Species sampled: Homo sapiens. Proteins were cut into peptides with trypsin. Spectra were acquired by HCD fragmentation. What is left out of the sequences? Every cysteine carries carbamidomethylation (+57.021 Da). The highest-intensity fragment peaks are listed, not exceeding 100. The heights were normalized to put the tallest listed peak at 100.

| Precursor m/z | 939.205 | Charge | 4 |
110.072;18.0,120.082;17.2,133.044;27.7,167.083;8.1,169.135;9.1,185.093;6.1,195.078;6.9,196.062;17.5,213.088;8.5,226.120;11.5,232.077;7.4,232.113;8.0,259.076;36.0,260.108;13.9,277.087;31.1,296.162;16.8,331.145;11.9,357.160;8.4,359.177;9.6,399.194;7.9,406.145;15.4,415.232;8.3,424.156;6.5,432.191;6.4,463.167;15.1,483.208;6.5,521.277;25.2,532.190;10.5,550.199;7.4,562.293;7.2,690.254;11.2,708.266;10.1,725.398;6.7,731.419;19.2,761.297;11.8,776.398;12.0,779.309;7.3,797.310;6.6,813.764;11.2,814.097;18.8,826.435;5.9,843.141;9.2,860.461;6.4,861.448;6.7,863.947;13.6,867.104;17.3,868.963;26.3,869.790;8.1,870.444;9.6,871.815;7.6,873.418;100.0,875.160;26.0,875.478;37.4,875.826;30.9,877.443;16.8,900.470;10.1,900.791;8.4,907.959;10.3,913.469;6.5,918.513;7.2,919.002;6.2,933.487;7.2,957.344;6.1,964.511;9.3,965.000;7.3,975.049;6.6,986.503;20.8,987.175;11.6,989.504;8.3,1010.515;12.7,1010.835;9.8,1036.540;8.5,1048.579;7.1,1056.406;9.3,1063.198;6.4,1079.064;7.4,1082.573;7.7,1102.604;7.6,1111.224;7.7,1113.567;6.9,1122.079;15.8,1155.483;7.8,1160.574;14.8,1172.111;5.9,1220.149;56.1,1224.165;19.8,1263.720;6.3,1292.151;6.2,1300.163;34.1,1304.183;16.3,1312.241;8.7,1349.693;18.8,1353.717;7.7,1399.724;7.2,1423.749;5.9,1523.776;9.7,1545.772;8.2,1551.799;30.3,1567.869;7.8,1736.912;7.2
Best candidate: EM[Oxidation]FGSGTACVVCPVSDILYKGETIHIPTMENGPK (0.90)
PTMs: oxidation on M2 | Formula: C162H257N41O53S4 | Calculated monoisotopic mass: 3752.7558 Da | Intensity explained: 46% | Cleavages seen: 16 of 33 | Protein match: Branched-chain-amino-acid aminotransferase, cytosolic (BCAT1, P54687) | Position in protein: 327-360 | Measured neutral mass: 3752.791 Da
Peak identities: y4 = 415.232, y8 = 873.418, y9 +I = 986.503, y10++ +H = 562.293, y14 = 1523.776, y15++ +K = 826.435, y16++ +Y = 907.959, y17++ +L = 964.511, y20++ +SDI = 1122.079, y22++ +PV = 1220.149, y22+++ = 813.764, y23++ +C = 1300.163, y23+++ = 867.104, y24++ +V = 1349.693, b2 +EM[Oxidation] = 277.087, b3 +F = 424.156, b8 = 797.310, b9 +C = 957.344, b10 +V = 1056.406, b11 +V = 1155.483, y20-NH3++ = 1113.567, b2-CH4SO = 213.088, b2-H2O = 259.076, b3-H2O = 406.145, b4-H2O = 463.167, b5-H2O = 550.199, b7-H2O = 708.266, b8-H2O = 779.309, int. ACV = 331.145, int. VCP = 357.160, int. CVV = 359.177, int. TACV = 432.191, imm. H = 110.072, imm. F = 120.082, imm. C(cam) = 133.044, y22+++ isotope = 814.097